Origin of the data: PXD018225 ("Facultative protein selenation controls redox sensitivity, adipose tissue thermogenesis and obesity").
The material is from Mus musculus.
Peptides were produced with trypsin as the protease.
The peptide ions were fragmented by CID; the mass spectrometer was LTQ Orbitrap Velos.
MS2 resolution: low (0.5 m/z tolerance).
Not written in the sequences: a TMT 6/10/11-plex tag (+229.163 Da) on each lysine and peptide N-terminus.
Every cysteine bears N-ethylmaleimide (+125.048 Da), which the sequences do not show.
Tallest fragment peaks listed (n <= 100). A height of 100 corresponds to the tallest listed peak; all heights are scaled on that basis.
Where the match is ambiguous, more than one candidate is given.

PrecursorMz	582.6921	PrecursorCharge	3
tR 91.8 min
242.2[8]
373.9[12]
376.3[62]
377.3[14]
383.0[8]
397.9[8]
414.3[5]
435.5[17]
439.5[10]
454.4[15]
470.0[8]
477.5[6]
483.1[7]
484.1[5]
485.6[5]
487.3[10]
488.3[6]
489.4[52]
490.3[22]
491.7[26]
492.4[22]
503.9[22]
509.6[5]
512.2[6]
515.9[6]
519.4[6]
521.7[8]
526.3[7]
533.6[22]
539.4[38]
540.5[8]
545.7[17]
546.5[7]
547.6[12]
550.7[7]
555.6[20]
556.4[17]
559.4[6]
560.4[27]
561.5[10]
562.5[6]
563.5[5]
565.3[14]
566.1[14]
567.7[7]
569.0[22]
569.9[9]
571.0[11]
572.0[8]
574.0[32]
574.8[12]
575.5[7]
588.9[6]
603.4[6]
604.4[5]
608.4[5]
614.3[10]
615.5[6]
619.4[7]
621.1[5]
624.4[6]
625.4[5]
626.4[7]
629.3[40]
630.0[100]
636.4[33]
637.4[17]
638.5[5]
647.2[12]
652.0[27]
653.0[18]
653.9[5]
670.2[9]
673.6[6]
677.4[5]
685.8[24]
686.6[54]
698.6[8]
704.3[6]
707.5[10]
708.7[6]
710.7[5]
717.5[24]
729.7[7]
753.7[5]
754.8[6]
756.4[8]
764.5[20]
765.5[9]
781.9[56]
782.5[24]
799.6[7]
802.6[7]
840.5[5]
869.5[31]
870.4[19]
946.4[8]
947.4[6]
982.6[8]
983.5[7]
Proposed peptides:
1. TGVPDGIIQFIK: near certain
Modified residues: only the fixed ones
Molecular formula: C76[13C]8H138N16[15N]2O21
Backbone bonds with an ion: 7 of 11
Neutral mass: 1745.054 Da
Order not fixed by the main ion series: T1-V3, P4-G6
Matched peaks: y1 376.3, y2 489.4, b10++ 629.3, y3 636.4, b7 869.5, b8++ 491.7, b11++ 685.8, y2 iso1 490.3, y4 764.5, b7 iso1 870.4, b7++ 435.5, y3 iso1 637.4, y1 iso1 377.3, b3 487.3, y5++ 439.5, y4 iso1 765.5, b8 982.6, b6 756.4, y3-NH3 619.4